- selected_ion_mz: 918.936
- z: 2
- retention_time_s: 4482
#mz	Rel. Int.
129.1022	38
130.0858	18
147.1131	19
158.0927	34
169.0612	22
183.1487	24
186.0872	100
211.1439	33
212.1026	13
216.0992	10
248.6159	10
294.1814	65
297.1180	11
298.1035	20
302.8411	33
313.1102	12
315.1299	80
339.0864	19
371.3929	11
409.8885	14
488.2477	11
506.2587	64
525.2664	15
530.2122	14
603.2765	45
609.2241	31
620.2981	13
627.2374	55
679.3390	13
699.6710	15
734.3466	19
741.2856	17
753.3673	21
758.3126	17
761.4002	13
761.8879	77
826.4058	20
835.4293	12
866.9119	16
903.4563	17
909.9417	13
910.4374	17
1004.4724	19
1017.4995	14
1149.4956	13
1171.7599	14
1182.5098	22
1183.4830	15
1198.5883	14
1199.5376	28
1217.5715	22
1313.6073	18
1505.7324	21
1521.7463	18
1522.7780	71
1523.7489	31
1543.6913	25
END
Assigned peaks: 147.1131 -> y_1 +K; 294.1814 -> y_2 +F; 506.2587 -> y_4 +PD; 620.2981 -> y_5 +N; 734.3466 -> y_6 +N; 1199.5376 -> y_10; 1522.7780 -> y_13 +PLI; 761.8879 -> y_13 2+; 826.4058 -> y_14 2+ +E; 186.0872 -> b_2 +NA; 315.1299 -> b_3 +E; 525.2664 -> b_5 +PL; 1004.4724 -> b_9; 1217.5715 -> b_11 +VN; 1543.6913 -> b_14 +NPD; 129.1022 -> y_1-H2O; 130.0858 -> y_1-NH3; 488.2477 -> y_4-H2O; 603.2765 -> y_5-NH3; 1182.5098 -> y_10-NH3; 1505.7324 -> y_13-NH3; 753.3673 -> y_13-NH3 2+; 169.0612 -> b_2-NH3; 297.1180 -> b_3-H2O; 298.1035 -> b_3-NH3; 1313.6073 -> b_12-H2O; 158.0927 -> a_2; 909.9417 -> parent-H2O 2+; 910.4374 -> parent-NH3 2+; 183.1487 -> PL-CO internal; 211.1439 -> PL internal; 212.1026 -> NP internal
Peptide matches:
#1 NAEPLINLDVNNPDFK + an aluminium ion in place of three protons (+23.958 Da) (site open) [90%]
From protein: RNA transcription, translation and transport factor protein (RTRAF, Q9CQE8) | Protein positions: 116-131 | Protein's organism: Mus musculus

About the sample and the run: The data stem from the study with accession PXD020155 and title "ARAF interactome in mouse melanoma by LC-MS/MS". Organism(s): Mus musculus. Sample details: strain: NRAS-mutated mouse melanoma cells; material: cultured melanoma cells; medium: HAM F-12 with 10% fetal bovine serum; extract: anti-ARAF immunoprecipitation, on-bead tryptic digest. Enzymatic digestion was performed using trypsin. These are HCD spectra acquired on Q Exactive HF-X.